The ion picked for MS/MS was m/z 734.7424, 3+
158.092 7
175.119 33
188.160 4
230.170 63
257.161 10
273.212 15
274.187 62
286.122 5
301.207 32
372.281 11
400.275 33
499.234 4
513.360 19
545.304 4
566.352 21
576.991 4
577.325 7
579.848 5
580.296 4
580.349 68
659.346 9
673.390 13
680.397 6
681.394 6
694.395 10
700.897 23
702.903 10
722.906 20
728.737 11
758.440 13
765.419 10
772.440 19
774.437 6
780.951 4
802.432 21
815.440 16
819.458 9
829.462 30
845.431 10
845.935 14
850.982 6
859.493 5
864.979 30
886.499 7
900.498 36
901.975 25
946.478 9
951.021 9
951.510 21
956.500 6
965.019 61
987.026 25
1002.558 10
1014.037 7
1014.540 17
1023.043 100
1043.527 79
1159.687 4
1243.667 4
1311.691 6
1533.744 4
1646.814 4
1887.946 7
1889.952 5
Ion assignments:
158.092 y1-NH3
175.119 y1
230.170 cleaved tag
257.161 y2-NH3
273.212 a1
274.187 y2
286.122 PMG internal
301.207 b1
372.281 a2
400.275 b2
499.234 PMGVN internal
513.360 b3
545.304 y5
580.349 b6^2+
659.346 y6
673.390 b4
694.395 b8^2+
700.897 y11^2+
722.906 b9^2+
728.737 prec-H2O^3+
765.419 y12^2+
772.440 b10^2+
774.437 a5
802.432 b5
815.440 y8
829.462 b11^2+
845.431 y13^2+
845.935 y13^2+ isotope
864.979 b12^2+
900.498 b13^2+
901.975 y14^2+
946.478 y9
951.510 y15^2+
956.500 b14-NH3^2+
965.019 b14^2+
1043.527 y10
1159.687 b6
Interpretation: (tmt)-AVLC(cam)EK(tmt)PMGVNAAEVR (almost certain, 99%)
Mods: a TMT 6/10/11-plex tag on the N-terminus, carbamidomethylation on C4 and a TMT 6/10/11-plex tag on K6
Calculated monoisotopic mass: 2201.2066 Da
Precursor error: -0.6 ppm
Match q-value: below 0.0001
Organism: Felis catus
Precursor neutral mass: 2201.205 Da
Residues whose order the peaks leave open: none

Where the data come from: Derived from Felis catus. Sample conditions: material: kidney medulla. The protease here was trypsin. Instrument for these spectra: Orbitrap Fusion Lumos.